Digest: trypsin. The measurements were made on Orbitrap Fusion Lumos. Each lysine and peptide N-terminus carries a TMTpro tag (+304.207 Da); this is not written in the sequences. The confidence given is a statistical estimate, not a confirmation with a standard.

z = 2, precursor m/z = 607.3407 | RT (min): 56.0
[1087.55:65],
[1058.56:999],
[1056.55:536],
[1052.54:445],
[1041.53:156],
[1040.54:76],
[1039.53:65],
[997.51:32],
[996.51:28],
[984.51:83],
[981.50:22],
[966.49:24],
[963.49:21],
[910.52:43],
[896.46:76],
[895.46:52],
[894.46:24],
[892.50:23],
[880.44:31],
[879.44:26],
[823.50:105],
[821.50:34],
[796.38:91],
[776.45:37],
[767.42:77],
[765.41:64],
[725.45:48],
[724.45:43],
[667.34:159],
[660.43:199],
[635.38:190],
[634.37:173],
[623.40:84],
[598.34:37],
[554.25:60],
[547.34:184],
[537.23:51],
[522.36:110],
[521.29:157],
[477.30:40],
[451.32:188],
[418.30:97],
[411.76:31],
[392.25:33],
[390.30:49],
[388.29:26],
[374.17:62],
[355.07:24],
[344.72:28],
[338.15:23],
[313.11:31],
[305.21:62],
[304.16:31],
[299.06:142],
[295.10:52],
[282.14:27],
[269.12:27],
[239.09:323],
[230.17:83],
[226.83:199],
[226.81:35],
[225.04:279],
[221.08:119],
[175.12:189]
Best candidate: IEIYSER (prob. 99%)
Molecular formula: C48[13C]7H89N11[15N]2O17; Mass error: -0.5 ppm; Explained intensity: 19%; Backbone bonds with an ion: 5 of 6; Observed mass: 1212.667 Da; Order not fixed by the main ion series: Y4-S5
Identified fragments:
175.12,y1
304.16,y2
305.21,intact tag
374.17,y3-17
390.30,a1
418.30,b1
537.23,y4-17
547.34,b2
554.25,y4
598.34,prec-18^2+
660.43,b3
667.34,y5
796.38,y6
892.50,b5-18
910.52,b5
Probable co-eluting peptide: SEIMETPTTAK, 3+, precursor 606.01. Ions: y1 451.32, b2 521.29, y2 522.36, y3 623.40, b3 634.37, y4 724.45, b4 765.41, y5 821.50, b5 894.46